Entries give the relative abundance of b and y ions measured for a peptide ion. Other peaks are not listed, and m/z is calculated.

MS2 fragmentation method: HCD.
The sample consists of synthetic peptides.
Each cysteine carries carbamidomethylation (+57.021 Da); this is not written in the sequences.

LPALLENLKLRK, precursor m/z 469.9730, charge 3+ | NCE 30
211.1441 (0.080) [b(2)]
282.1812 (0.140) [b(3)]
303.2139 (0.040) [y(2)]
386.2636 (0.060) [y(6)++]
395.2653 (0.040) [b(4)]
416.2980 (0.080) [y(3)]
450.7849 (0.060) [y(7)++]
507.3269 (0.260) [y(8)++]
544.3929 (0.100) [y(4)]
563.8690 (0.580) [y(9)++]
599.3875 (1.000) [y(10)++]
647.9139 (0.780) [y(11)++]
657.4770 (0.040) [y(5)]
771.5200 (0.080) [y(6)]
900.5625 (0.100) [y(7)]
1013.6466 (0.060) [y(8)]

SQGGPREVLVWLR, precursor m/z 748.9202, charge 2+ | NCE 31
175.1190 (1.000) [y(1)]
216.0979 (0.210) [b(2)]
288.2030 (0.130) [y(2)]
330.1408 (0.040) [b(4)]
462.7485 (0.050) [b(9)++]
474.2823 (0.190) [y(3)]
512.2827 (0.050) [b(10)++]
573.3508 (0.080) [y(4)]
583.2947 (0.090) [b(6)]
605.3224 (0.110) [b(11)++]
641.3749 (0.140) [y(11)++]
686.4348 (0.130) [y(5)]
712.3373 (0.130) [b(7)]
785.5032 (0.170) [y(6)]
811.4057 (0.070) [b(8)]
914.5458 (0.160) [y(7)]
924.4897 (0.180) [b(9)]
1023.5582 (0.620) [b(10)]
1209.6375 (0.250) [b(11)]
1322.7216 (0.370) [b(12)]

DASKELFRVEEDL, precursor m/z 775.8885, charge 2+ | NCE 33
132.1019 (0.280) [y(1)]
187.0713 (0.740) [b(2)]
247.1288 (0.340) [y(2)]
274.1034 (0.210) [b(3)]
376.1714 (0.070) [y(3)]
402.1983 (0.160) [b(4)]
474.2509 (0.130) [b(8)++]
505.2140 (0.030) [y(4)]
523.7851 (0.040) [b(9)++]
531.2409 (0.460) [b(5)]
588.3064 (0.180) [b(10)++]
604.2825 (0.020) [y(5)]
639.3405 (0.310) [y(10)++]
644.3250 (0.190) [b(6)]
652.8277 (0.220) [b(11)++]
682.8564 (0.200) [y(11)++]
710.3412 (0.460) [b(12)++]
718.3750 (0.130) [y(12)++]
760.3835 (0.330) [y(6)]
791.3934 (0.050) [b(7)]
907.4520 (0.640) [y(7)]
947.4945 (0.100) [b(8)]
1020.5360 (0.750) [y(8)]
1046.5629 (0.040) [b(9)]
1149.5786 (1.000) [y(9)]
1175.6055 (0.060) [b(10)]
1277.6736 (0.110) [y(10)]
1304.6481 (0.020) [b(11)]
1364.7056 (0.030) [y(11)]

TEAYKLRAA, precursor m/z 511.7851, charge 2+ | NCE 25
231.0975 (0.570) [b(2)]
279.6897 (0.010) [y(5)++]
302.1347 (0.410) [b(3)]
317.1932 (0.110) [y(3)]
361.2214 (0.060) [y(6)++]
396.7400 (1.000) [y(7)++]
430.2773 (0.300) [y(4)]
431.7427 (0.160) [b(7)++]
461.2613 (0.250) [y(8)++]
465.1980 (0.100) [b(4)]
467.2613 (0.100) [b(8)++]
558.3722 (0.400) [y(5)]
593.2930 (0.030) [b(5)]
706.3770 (0.040) [b(6)]
721.4355 (0.420) [y(6)]
792.4727 (0.670) [y(7)]
921.5153 (0.030) [y(8)]

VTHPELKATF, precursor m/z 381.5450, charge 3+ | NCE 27
166.0863 (0.250) [y(1)]
201.1234 (0.020) [b(2)]
267.1339 (0.110) [y(2)]
338.1823 (0.100) [b(3)]
339.1845 (0.020) [b(6)++]
403.2263 (0.260) [y(7)++]
466.2660 (0.130) [y(4)]
471.7558 (0.170) [y(8)++]
489.2744 (0.010) [b(9)++]
522.2797 (0.600) [y(9)++]
564.2776 (0.030) [b(5)]
579.3501 (0.140) [y(5)]
677.3617 (0.030) [b(6)]
708.3926 (0.050) [y(6)]
805.4567 (1.000) [b(7)]

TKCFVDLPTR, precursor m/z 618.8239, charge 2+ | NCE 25
175.1190 (0.030) [y(1)]
230.1499 (0.500) [b(2)]
373.2194 (0.170) [y(3)]
390.1806 (0.260) [b(3)]
486.3035 (0.400) [y(4)]
504.2526 (0.070) [y(8)++]
537.2490 (0.070) [b(4)]
568.3000 (0.150) [y(9)++]
601.3304 (0.250) [y(5)]
636.3174 (0.090) [b(5)]
700.3988 (0.210) [y(6)]
751.3444 (0.170) [b(6)]
847.4672 (0.380) [y(7)]
864.4284 (0.060) [b(7)]
1007.4979 (1.000) [y(8)]

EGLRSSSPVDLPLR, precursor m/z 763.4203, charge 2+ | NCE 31
175.1190 (0.110) [y(1)]
187.0713 (0.010) [b(2)]
385.2558 (0.080) [y(3)]
456.2565 (0.040) [b(4)]
498.3398 (1.000) [y(4)]
514.7540 (0.020) [b(10)++]
543.2885 (0.010) [b(5)]
613.3668 (0.020) [y(5)]
698.8990 (0.330) [y(13)++]
717.3526 (0.030) [b(7)]
809.4880 (0.070) [y(7)]
896.5200 (0.030) [y(8)]
913.4738 (0.010) [b(9)]
983.5520 (0.040) [y(9)]
1028.5007 (0.720) [b(10)]
1070.5841 (0.070) [y(10)]
1141.5848 (0.080) [b(11)]
1351.7216 (0.030) [b(13)]

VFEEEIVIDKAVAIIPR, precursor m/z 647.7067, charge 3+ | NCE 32
175.1190 (0.030) [y(1)]
247.1441 (0.440) [b(2)]
272.1717 (0.190) [y(2)]
376.1867 (0.090) [b(3)]
385.2558 (0.200) [y(3)]
434.2924 (0.070) [y(8)++]
491.8058 (0.060) [y(9)++]
498.3398 (0.200) [y(4)]
505.2293 (0.030) [b(4)]
548.3478 (0.120) [y(10)++]
569.3770 (0.540) [y(5)]
597.8821 (0.250) [y(11)++]
634.2719 (0.060) [b(5)]
654.4241 (0.190) [y(12)++]
668.4454 (0.320) [y(6)]
718.9454 (0.200) [y(13)++]
739.4825 (0.370) [y(7)]
747.3560 (0.100) [b(6)]
783.4667 (0.430) [y(14)++]
846.4244 (0.030) [b(7)]
847.9880 (1.000) [y(15)++]
867.5775 (0.230) [y(8)]
921.5222 (0.410) [y(16)++]
959.5084 (0.020) [b(8)]
982.6044 (0.380) [y(9)]
1095.6885 (0.380) [y(10)]
1194.7568 (0.230) [y(11)]
1273.6675 (0.050) [b(11)]
1307.8409 (0.040) [y(12)]

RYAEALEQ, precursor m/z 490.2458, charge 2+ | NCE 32
147.0764 (1.000) [y(1)]
276.1190 (0.080) [y(2)]
391.2088 (0.070) [b(3)]
520.2514 (0.350) [b(4)]
591.2885 (0.980) [b(5)]
704.3726 (0.980) [b(6)]
833.4152 (0.970) [b(7)]

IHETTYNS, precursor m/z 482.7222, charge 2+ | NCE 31
106.0499 (0.340) [y(1)]
220.0928 (0.530) [y(2)]
251.1503 (1.000) [b(2)]
380.1928 (0.560) [b(3)]
481.2405 (0.230) [b(4)]
582.2882 (0.440) [b(5)]
745.3515 (0.320) [b(6)]

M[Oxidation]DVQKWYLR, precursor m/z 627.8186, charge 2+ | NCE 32
175.1190 (0.380) [y(1)]
263.0696 (0.490) [b(2)]
288.2030 (0.170) [y(2)]
362.1380 (0.530) [b(3)]
383.2239 (0.040) [y(5)++]
447.2532 (0.040) [y(6)++]
451.2664 (0.430) [y(3)]
490.1966 (0.090) [b(4)]
496.7874 (0.270) [y(7)++]
554.3009 (0.150) [y(8)++]
618.2916 (0.030) [b(5)]
637.3456 (1.000) [y(4)]
765.4406 (0.720) [y(5)]
804.3709 (0.050) [b(6)]
893.4992 (0.740) [y(6)]
967.4342 (0.020) [b(7)]
992.5676 (0.220) [y(7)]
1080.5183 (0.010) [b(8)]
1107.5946 (0.110) [y(8)]